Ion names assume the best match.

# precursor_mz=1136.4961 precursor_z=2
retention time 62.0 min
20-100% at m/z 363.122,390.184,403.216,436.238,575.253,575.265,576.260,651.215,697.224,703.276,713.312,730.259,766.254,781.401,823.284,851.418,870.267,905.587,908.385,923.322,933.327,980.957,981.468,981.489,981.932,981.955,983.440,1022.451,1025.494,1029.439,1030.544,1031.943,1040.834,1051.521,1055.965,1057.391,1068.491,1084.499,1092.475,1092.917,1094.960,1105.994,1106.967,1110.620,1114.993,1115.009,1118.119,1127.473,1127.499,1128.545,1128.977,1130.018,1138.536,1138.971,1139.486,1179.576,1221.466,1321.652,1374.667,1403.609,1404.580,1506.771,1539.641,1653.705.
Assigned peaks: 390.184: y3 +HAY | 575.253: y5 +AN | 851.418: y7 +YI | 1051.521: y9 +SL | 1179.576: y10 +Q | 1321.652: y12 +AA | 651.215: b6 | 766.254: b7 +D | 823.284: b8 +G | 1221.466: b13 | 1374.667: y13-H2O | 1031.943: y21-H2O(2+) | 933.327: b10-H2O | 1404.580: b15-NH3 | 1127.499: parent-H2O(2+)
Best candidate: (+27.99)-YEGSGEDGGAAAQSLYIANHAY
Chance of being right: 35%
Other contenders: something else - 65%

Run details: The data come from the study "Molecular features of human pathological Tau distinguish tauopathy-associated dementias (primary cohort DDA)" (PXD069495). Sample: Homo sapiens. Sample conditions: material: cerebral cortex; clinical group: chronic traumatic encephalopathy; extract: sarkosyl-insoluble fraction. Peptides were produced with trypsin as the protease. Instrument | timsTOF Pro.